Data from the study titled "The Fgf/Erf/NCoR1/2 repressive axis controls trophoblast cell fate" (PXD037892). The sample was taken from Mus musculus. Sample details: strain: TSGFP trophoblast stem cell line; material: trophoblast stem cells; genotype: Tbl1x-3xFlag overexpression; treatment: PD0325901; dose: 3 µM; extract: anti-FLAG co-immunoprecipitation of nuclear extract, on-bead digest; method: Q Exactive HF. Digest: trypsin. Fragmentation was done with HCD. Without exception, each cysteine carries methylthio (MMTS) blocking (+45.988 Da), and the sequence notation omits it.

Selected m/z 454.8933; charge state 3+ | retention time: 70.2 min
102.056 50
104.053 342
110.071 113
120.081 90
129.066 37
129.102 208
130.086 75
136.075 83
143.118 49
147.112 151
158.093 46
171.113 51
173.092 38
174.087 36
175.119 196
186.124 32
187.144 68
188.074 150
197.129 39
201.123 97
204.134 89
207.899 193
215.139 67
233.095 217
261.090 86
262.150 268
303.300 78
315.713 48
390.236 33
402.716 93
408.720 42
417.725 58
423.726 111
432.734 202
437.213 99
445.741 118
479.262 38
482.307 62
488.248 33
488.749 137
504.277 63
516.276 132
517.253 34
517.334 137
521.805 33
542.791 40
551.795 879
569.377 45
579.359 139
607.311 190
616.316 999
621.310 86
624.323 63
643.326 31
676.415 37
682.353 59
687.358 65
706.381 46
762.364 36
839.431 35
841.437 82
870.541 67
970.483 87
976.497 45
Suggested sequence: MEALREELESR
Reliability: near certain, 99%
Runners-up: n/a
Elemental formula: C55H95N17O21S; Monoisotopic mass: 1361.6609 Da; Precursor error: -2.1 ppm; Share of listed intensity explained: 48%; Bond coverage: 7 of 10; Protein match: Centromere-associated protein E (Cenpe, Q6RT24)
Labelled peaks:
102.056	E immonium
104.053	M immonium
158.093	y1-NH3
175.119	y1
233.095	a2
261.090	b2
262.150	y2
504.277	y4
516.276	y8++
542.791	y9-H2O++
551.795	y9++
607.311	y10-H2O++
616.316	y10++
762.364	y6